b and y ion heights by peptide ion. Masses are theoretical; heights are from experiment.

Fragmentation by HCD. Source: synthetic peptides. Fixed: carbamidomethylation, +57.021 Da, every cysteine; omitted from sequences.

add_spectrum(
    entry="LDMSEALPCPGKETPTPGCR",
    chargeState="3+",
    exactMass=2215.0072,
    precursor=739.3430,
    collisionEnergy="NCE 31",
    moz=[728.8372,600.2955,687.3243,1199.5837,229.1183,928.9351,785.3793,820.8978,489.2238,175.1190,680.3109,917.4146,788.3719,994.4554,1456.6671,885.4191,1051.9689,647.2705,360.1588,590.2715,760.3546],
    height=[100,41,39,39,28,25,24,23,19,18,17,17,16,16,15,13,10,9,8,4,3],
    ion=["y13(2+)","y11(2+)","y6","y11","b2","y17(2+)","y14(2+)","y15(2+)","y4","y1","y12(2+)","y8","y7","y18(2+)","y13","y16(2+)","y19(2+)","b6","b3","y5","b7"]
)

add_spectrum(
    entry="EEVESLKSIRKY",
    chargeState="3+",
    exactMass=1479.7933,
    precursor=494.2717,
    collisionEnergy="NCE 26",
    moz=[562.3271,611.8613,497.8058,650.3670,666.3933,676.3826,397.7478,454.2898,259.0925,182.0812,333.7003,794.4883,466.2773,579.3613],
    height=[100,91,56,14,13,11,8,8,6,4,4,4,2,2],
    ion=["y9(2+)","y10(2+)","y8(2+)","b11(2+)","y5","y11(2+)","y6(2+)","y7(2+)","b2","y1","y5(2+)","y6","y3","y4"]
)

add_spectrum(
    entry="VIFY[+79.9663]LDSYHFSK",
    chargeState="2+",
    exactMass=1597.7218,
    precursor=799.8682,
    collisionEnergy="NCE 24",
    moz=[693.7919,1386.5765,213.1598,750.3340,996.4785,883.3945,603.2578,1239.5082,768.3675,381.2133,234.1448,360.2282,518.2722,716.3419,831.3688,1218.5231,147.1128,620.2578,681.3355,1365.5916],
    height=[100,33,21,20,17,16,13,13,12,7,6,6,6,6,6,5,4,4,4,4],
    ion=["y10(2+)","y10","b2","y11(2+)","y8","y7","b4","y9","y6","y3","y2","b3","y4","b5","b6","b9","y1","y9(2+)","y5","b10"]
)

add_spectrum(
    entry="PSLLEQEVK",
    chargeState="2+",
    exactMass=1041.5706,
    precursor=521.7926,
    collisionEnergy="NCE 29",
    moz=[945.5251,858.4931,745.4091,632.3250,185.0921,298.1761,797.4039,147.1128,246.1812,503.2824,411.2602,540.3028,668.3614,375.2238,896.4724],
    height=[100,57,53,34,33,19,15,13,13,10,8,5,5,4,3],
    ion=["y8","y7","y6","y5","b2","b3","b7","y1","y2","y4","b4","b5","b6","y3","b8"]
)

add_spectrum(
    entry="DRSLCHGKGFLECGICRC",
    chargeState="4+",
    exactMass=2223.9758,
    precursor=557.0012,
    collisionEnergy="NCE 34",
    moz=[495.1802,665.2858,179.0485,636.3193,825.3164,335.1496,608.2643,700.8406,579.7773,413.1619,506.2431,472.2514,632.2820,809.3666,769.3410,304.6358,467.5628,477.7323,248.0938,385.1741,520.9064,359.1674,954.3590,272.1353,333.1465,386.8539,424.5486,539.9135,780.8560,728.8283],
    height=[100,55,30,22,21,20,19,19,16,12,11,10,10,9,8,7,7,7,6,5,4,3,3,2,2,2,2,2,2,1],
    ion=["y3","y5","y1","b11(2+)","y6","y2","y4","b12(2+)","b10(2+)","y6(2+)","b9(2+)","b4","b5","b14(2+)","b6","y4(2+)","b12(3+)","b8(2+)","y3(2+)","b6(2+)","b13(3+)","b3","y7","b2","y5(2+)","b10(3+)","b11(3+)","b14(3+)","b13(2+)","y12(2+)"]
)

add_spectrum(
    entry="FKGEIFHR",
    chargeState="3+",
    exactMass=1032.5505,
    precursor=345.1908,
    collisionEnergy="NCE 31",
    moz=[459.2463,312.1779,175.1190,758.3944,572.3303,156.5926,443.7483,230.1268,286.6688,379.7008,701.3729,276.1707,462.2347,333.1921,351.1901,575.3188],
    height=[100,77,68,46,43,12,11,10,10,10,9,7,7,3,3,3],
    ion=["y3","y2","y1","y6","y4","y2(2+)","y7(2+)","y3(2+)","y4(2+)","y6(2+)","y5","b2","b4","b3","y5(2+)","b5"]
)

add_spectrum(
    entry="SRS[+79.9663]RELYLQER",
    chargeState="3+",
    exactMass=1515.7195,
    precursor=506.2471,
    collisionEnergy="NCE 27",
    moz=[708.3675,545.3042,405.1869,432.2201,175.1190,486.7186,348.6449,821.4516,553.8013,671.8112,244.1404,543.2606,637.3005,284.1236,950.4942,304.1616,972.4299,809.3665,273.1557,354.6874],
    height=[100,96,62,56,46,45,38,25,23,18,17,16,13,12,10,9,7,6,5,5],
    ion=["y5","y4","b6(2+)","y3","y1","b7(2+)","b5(2+)","y6","y8(2+)","b10(2+)","b2","b8(2+)","y9(2+)","b4(2+)","y7","y2","b7","b6","y4(2+)","y5(2+)"]
)

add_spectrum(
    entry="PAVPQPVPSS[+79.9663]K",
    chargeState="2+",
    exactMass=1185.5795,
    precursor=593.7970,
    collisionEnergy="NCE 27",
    moz=[268.1656,169.0972,919.4285,498.1960,694.3171,460.2179,689.3981,493.2769,1018.4969,509.7521,147.1128,365.2183,1089.5341,590.3297],
    height=[100,97,87,31,23,18,15,11,7,6,4,4,2,1],
    ion=["b3","b2","y8","y4","y6","y8(2+)","b7","b5","y9","y9(2+)","y1","b4","y10","b6"]
)

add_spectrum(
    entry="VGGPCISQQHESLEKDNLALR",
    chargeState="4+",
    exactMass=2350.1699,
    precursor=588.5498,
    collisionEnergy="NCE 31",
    moz=[884.4528,713.3602,589.9710,681.0092,701.3940,627.6656,940.9949,712.8782,751.3745,586.3671,359.2401,157.0972,579.8275,1021.0102,644.3488,776.9075,175.1190,732.3673,829.4890,584.2861,214.1186,472.3242,1158.6477,415.2481,840.9368,958.5316,288.2030,475.5879,1287.6903,479.7694,536.3115,560.9603,1071.6157,1424.7493,311.1714,471.2020,726.3600,940.4338,1069.5366],
    height=[100,93,68,38,37,36,34,31,31,29,26,24,22,19,17,16,15,15,15,13,12,12,11,10,10,9,7,7,7,4,4,4,4,3,2,2,2,2,2],
    ion=["y15(2+)","y18(3+)","y15(3+)","y17(3+)","y6","y16(3+)","y16(2+)","y12(2+)","y20(3+)","y5","y3","b2","y10(2+)","y17(2+)","y11(2+)","y13(2+)","y1","y19(3+)","y7","b6","b3","y4","y10","y7(2+)","y14(2+)","y8","y2","y12(3+)","y11","y8(2+)","y9(2+)","y14(3+)","y9","y12","b4","b5","b20(3+)","b17(2+)","y18(2+)"]
)

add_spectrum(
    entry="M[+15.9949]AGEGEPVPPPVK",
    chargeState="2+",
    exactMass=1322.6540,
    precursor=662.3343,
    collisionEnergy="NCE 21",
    moz=[537.3395,733.4607,787.3291,591.2079,919.5247,405.1439,219.0798,1105.5887,440.2867,1048.5674,862.5033,884.3818,462.1653,276.1013,343.2340,147.1128,1176.6259,1177.5558,553.2980,981.4346,367.2340,636.4079,688.2607],
    height=[100,75,64,49,39,29,28,26,13,9,7,7,6,5,5,4,4,4,3,3,2,2,1],
    ion=["y5","y7","b8","b6","y9","b4","b2","y11","y4","y10","y8","b9","b5","b3","y3","y1","y12","b12","y11(2+)","b10","y7(2+)","y6","b7"]
)

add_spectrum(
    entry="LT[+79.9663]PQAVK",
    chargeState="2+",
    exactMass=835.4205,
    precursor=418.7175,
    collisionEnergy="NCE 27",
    moz=[542.3297,295.1053,147.1128,271.6685,317.2183,445.2769,723.3437,246.1812],
    height=[100,23,10,10,9,7,5,3],
    ion=["y5","b2","y1","y5(2+)","y3","y4","y6","y2"]
)

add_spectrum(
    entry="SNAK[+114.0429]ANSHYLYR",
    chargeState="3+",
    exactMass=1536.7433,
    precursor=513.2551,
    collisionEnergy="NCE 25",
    moz=[668.8415,512.2540,633.3229,202.0822,614.3297,476.7354,451.2664,725.8629,1023.5007,273.1194,376.1979,419.7140,515.2573,952.4636,175.1190,338.1823,751.3886,838.4206,462.7177,586.2944,682.3231,700.3373],
    height=[100,53,46,31,16,9,7,7,7,6,4,4,4,4,3,3,3,3,2,2,1,1],
    ion=["y10(2+)","y8(2+)","y9(2+)","b2","y4","y7(2+)","y3","y11(2+)","y8","b3","y5(2+)","y6(2+)","b4","y7","y1","y2","y5","y6","b8(2+)","b5","b11(2+)","b6"]
)